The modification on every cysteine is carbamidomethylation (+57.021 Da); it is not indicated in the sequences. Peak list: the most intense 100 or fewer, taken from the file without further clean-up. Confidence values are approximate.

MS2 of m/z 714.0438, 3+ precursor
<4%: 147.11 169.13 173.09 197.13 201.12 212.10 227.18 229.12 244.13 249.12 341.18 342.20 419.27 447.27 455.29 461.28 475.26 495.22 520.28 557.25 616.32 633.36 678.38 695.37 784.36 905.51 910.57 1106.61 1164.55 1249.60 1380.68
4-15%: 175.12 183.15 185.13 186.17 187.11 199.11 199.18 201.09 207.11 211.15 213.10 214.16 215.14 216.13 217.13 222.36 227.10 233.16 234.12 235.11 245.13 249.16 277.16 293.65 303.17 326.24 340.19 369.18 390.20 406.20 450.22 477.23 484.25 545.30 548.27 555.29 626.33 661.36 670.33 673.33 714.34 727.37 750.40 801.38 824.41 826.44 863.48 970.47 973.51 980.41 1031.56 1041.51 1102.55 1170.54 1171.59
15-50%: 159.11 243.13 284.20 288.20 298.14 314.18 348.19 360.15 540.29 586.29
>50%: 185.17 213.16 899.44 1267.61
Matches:
1. VLAYLEALPEAAPFDHDLR, probability 0.99
Modifications: none; Chemical formula: C99H150N24O29; Calculated monoisotopic mass: 2139.1001 Da; Precursor mass error: +4.4 ppm; Cleavages seen: 12 of 18; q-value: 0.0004; Source protein: Protein-lysine N-methyltransferase EFM4 (EFM4, A0A444S0E5); Location: 51-69
Assignments: internal EA-CO = 173.09 | y1 = 175.12 | internal LP-CO = 183.15 | internal LA = 185.13 | a2 = 185.17 | a2 isotope = 186.17 | internal PE-CO = 199.11 | internal EA = 201.09 | internal DL-CO = 201.12 | internal AY-CO = 207.11 | internal LP = 211.15 | b2 = 213.16 | b2 isotope = 214.16 | internal LE-CO = 215.14 | internal PF-CO = 217.13 | internal PE = 227.10 | internal DL = 229.12 | internal AY = 235.11 | internal LE = 243.13 | internal PF = 245.13 | internal YL-CO = 249.16 | internal YL = 277.16 | b3 = 284.20 | y2 = 288.20 | internal PEA = 298.14 | internal LPE = 340.19 | internal LAY = 348.19 | internal PFD = 360.15 | internal PEAA = 369.18 | internal YLE = 406.20 | b4 = 447.27 | y7^2 = 450.22 | internal LAYL = 461.28 | internal AYLE = 477.23 | y4 = 540.29 | y7 = 899.44 | y8 = 970.47 | y9 = 1041.51 | y10 = 1170.54 | y11-H2O = 1249.60 | y11 = 1267.61 | y12 = 1380.68

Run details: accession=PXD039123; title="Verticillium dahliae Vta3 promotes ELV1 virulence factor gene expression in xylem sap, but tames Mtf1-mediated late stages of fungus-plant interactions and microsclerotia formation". Sample origin: Verticillium dahliae JR2. Mycelium grown 5 days in potato dextrose medium; protein extraction, GFP-Trap agarose pull-down, chloroform-methanol extraction, trypsin digest with RapiGest, StageTip cleanup; nanoLC-MS/MS on Q Exactive HF (HCD), MaxQuant/Perseus label-free analysis. Sample details: strain: JR2; material: mycelium; medium: potato dextrose medium; time: 5 days growth; extract: GFP-Trap pull-down eluate. Digestion protease: trypsin. The data come from Q Exactive HF. These are deconvoluted peaks, so an ion of higher charge, the precursor included, can appear at its 1+ m/z.